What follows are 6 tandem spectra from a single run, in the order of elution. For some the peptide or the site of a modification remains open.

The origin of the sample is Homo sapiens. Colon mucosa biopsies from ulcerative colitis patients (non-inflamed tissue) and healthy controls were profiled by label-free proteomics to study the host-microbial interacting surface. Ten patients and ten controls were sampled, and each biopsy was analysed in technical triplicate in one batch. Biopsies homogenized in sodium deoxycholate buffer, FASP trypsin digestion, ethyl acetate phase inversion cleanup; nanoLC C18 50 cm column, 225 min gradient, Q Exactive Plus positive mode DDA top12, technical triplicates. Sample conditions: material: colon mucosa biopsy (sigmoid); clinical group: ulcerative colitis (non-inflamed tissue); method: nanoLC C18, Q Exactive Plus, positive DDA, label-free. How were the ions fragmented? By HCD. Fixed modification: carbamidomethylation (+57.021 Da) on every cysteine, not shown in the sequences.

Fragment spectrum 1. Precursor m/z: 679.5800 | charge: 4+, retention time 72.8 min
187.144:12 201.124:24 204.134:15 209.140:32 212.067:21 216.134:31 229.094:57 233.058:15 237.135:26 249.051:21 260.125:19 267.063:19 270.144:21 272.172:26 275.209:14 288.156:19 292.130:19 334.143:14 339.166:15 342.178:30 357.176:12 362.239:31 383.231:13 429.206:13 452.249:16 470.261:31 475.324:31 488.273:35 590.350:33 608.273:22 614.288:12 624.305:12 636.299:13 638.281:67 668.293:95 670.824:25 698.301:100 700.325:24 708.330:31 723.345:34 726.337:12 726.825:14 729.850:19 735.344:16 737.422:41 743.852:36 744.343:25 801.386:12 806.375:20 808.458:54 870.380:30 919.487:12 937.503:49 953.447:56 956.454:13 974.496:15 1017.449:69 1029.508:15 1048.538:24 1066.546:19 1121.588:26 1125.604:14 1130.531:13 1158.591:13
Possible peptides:
1) GDDRKQTIDNSQGAYQ(+0.98)EAFDISKK 0.65
2) GDDRKQTIDNSQGAYQEAFDISKK as its M+1 isotope 0.30
Species: Homo sapiens
What each peak is (top candidate): 275.209 -> y2, 292.130 -> int(GAY), 334.143 -> int(AFD), 362.239 -> y3, 475.324 -> y4, 590.350 -> y5, 670.824 -> b12-H2O++, 708.330 -> b13++, 735.344 -> b14-NH3++, 737.422 -> y6, 743.852 -> b14++, 801.386 -> b7, 808.458 -> y7, 919.487 -> y8-H2O, 937.503 -> y8, 1029.508 -> b9, 1048.538 -> y9-H2O, 1066.546 -> y9

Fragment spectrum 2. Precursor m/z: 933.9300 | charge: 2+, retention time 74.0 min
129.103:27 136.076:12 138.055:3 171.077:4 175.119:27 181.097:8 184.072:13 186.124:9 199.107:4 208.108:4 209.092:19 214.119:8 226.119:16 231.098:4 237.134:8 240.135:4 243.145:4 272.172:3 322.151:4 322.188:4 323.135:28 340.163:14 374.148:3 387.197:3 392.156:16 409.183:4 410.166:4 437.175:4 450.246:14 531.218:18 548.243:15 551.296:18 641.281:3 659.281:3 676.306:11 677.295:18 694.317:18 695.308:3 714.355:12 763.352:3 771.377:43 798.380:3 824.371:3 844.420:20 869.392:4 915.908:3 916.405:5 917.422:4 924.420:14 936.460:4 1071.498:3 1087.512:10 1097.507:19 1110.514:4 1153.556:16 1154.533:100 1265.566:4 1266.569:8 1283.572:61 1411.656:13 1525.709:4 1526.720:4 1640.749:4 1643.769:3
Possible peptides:
1) EPNNKEGYYGYTGAFR as its M+1 isotope 0.90
Calculated mass: 1864.8380 Da
Species: Homo sapiens
What each peak is: 136.076 -> imm(Y), 175.119 -> y1, 199.107 -> a2, 209.092 -> b2-H2O, 243.145 -> int(NK), 322.188 -> y2, 323.135 -> b3-H2O, 437.175 -> b4-H2O, 450.246 -> y4, 548.243 -> b9++, 551.296 -> y5, 694.317 -> b6-H2O, 695.308 -> b6-NH3, 714.355 -> y6, 763.352 -> y13++, 771.377 -> y7, 917.422 -> y8-NH3, 924.420 -> parent-H2O++, 1097.507 -> y9, 1154.533 -> y10, 1265.566 -> y11-H2O, 1266.569 -> y11-H2O 13C, 1283.572 -> y11, 1411.656 -> y12, 1525.709 -> y13, 1526.720 -> y13 13C

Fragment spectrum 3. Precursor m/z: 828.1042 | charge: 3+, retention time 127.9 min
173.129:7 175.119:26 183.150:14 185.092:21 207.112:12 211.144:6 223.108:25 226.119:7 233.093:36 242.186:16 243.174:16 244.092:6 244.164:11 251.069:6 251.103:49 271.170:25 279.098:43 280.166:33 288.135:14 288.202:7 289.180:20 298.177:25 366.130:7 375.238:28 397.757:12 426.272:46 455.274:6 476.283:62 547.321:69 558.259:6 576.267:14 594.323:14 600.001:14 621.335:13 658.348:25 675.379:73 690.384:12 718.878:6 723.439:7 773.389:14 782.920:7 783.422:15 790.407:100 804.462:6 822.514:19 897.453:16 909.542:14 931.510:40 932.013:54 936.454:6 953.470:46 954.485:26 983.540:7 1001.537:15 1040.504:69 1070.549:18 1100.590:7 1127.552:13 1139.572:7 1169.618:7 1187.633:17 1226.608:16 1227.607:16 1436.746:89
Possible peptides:
1) (+42.01)-TAKYDPSLKPLSVSYDQATSLR 0.95
Calculated mass: 2481.2751 Da
Species: Homo sapiens
What each peak is: 175.119 -> y1, 183.150 -> int(PL-CO), 185.092 -> int(PS), 211.144 -> int(PL), 223.108 -> int(SY-CO), 233.093 -> int(SY-H2O), 242.186 -> int(LK), 244.092 -> int(DQ), 251.103 -> int(SY), 279.098 -> int(YD), 280.166 -> int(PSL-H2O), 288.202 -> y2, 298.177 -> int(PSL), 366.130 -> int(SYD), 375.238 -> y3, 426.272 -> int(PSLK), 476.283 -> y4, 547.321 -> y5, 658.348 -> y6-NH3, 675.379 -> y6, 718.878 -> y13++, 773.389 -> y7-NH3, 782.920 -> y14++, 790.407 -> y7, 931.510 -> y17++, 932.013 -> y17++ 13C, 936.454 -> y8-NH3, 953.470 -> y8, 1040.504 -> y9, 1070.549 -> y19++, 1139.572 -> y10, 1226.608 -> y11, 1227.607 -> y11 13C, 1436.746 -> y13

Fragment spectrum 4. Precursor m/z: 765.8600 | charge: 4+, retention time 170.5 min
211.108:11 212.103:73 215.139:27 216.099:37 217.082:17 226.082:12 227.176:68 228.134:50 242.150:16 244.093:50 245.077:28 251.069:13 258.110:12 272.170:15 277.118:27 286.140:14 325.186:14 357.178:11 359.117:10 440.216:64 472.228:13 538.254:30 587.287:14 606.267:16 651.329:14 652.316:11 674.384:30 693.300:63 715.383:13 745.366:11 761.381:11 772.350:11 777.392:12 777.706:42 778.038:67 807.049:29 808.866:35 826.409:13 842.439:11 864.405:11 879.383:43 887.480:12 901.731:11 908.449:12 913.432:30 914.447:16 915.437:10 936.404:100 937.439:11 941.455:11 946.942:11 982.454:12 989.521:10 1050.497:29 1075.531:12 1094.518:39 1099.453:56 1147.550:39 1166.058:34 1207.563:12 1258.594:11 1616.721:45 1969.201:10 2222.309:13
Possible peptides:
1) ILN(+0.98)EDGSPNLDFKPEDQPHFDIKDEF 0.70
2) ILNEDGSPN(+0.98)LDFKPEDQPHFDIKDEF 0.10
3) ILNEDGSPNLDFKPEDQPHFDIKDEF as its M+1 isotope 0.10
Species: Homo sapiens
What each peak is (top candidate): 227.176 -> b2, 277.118 -> y2-H2O, 325.186 -> int(PNL), 440.216 -> int(PNLD), 538.254 -> y4, 587.287 -> int(PNLDF), 651.329 -> y5, 715.383 -> int(PNLDFK), 745.366 -> y18+++, 777.706 -> y19+++, 778.038 -> y19+++ 13C, 808.866 -> y13++, 864.405 -> y14-NH3++, 913.432 -> y7, 937.439 -> y15-H2O++, 1050.497 -> y8, 1147.550 -> y9, 1166.058 -> y19++, 1258.594 -> y10-NH3, 1616.721 -> y13

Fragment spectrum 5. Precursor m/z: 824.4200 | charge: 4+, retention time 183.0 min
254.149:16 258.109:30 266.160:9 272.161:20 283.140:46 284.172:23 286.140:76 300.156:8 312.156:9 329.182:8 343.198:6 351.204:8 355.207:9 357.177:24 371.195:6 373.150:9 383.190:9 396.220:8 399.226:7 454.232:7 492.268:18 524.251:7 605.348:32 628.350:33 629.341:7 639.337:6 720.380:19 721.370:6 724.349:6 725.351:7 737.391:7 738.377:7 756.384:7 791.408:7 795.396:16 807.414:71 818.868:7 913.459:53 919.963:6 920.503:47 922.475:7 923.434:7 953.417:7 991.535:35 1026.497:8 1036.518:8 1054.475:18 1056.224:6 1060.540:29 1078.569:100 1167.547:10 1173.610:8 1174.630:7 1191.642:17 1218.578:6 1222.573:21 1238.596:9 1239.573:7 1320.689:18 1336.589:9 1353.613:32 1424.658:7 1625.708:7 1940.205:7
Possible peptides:
1) (+42.01)-KKVADALTNAVAHVDDMPNALSALSDLHAHK 0.90
Calculated mass: 3293.6827 Da
Species: Homo sapiens
What each peak is: 254.149 -> int(ALS-H2O), 258.109 -> int(ADA), 266.160 -> y2-H2O, 272.161 -> int(ALS), 283.140 -> int(PNA), 284.172 -> y2, 286.140 -> int(VAD), 300.156 -> int(DAL), 329.182 -> int(LTN), 343.198 -> int(ALSA), 355.207 -> y3, 357.177 -> int(VADA), 371.195 -> int(ADAL), 492.268 -> y4, 605.348 -> y5, 720.380 -> y6, 737.391 -> y14++, 807.414 -> y7, 920.503 -> y8, 991.535 -> y9, 1060.540 -> y10-H2O, 1078.569 -> y10, 1174.630 -> y11-NH3, 1191.642 -> y11, 1320.689 -> y25++

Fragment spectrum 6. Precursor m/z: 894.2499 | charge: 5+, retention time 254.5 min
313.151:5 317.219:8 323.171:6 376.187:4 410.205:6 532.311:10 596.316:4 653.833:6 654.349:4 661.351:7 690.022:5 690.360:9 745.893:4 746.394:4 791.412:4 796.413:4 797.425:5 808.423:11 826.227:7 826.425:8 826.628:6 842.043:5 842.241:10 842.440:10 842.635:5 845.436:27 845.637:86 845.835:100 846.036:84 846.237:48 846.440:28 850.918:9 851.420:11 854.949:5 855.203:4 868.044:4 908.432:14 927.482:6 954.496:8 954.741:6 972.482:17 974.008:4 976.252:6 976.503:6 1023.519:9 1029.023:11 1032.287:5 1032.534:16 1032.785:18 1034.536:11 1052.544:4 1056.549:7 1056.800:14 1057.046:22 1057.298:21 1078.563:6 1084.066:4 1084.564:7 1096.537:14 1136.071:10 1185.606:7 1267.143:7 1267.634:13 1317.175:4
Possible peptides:
1) DEPPQSPWDRVKDLATVYVDVLKDSGRDYVSQFEGSALGK 0.90
Calculated mass: 4466.2030 Da
Species: Homo sapiens
What each peak is: 317.219 -> y3, 532.311 -> y6, 661.351 -> y7, 808.423 -> y8, 845.436 -> y38^5, 845.637 -> y38^5 13C, 845.835 -> y38^5 13C2, 846.036 -> y38^5 13C3, 850.918 -> y16++, 851.420 -> y16++ 13C, 908.432 -> y17++, 972.482 -> y18++, 1023.519 -> y10, 1029.023 -> y19++, 1078.563 -> y20++, 1136.071 -> y21++, 1185.606 -> y22++, 1267.143 -> y23++, 1267.634 -> y12-H2O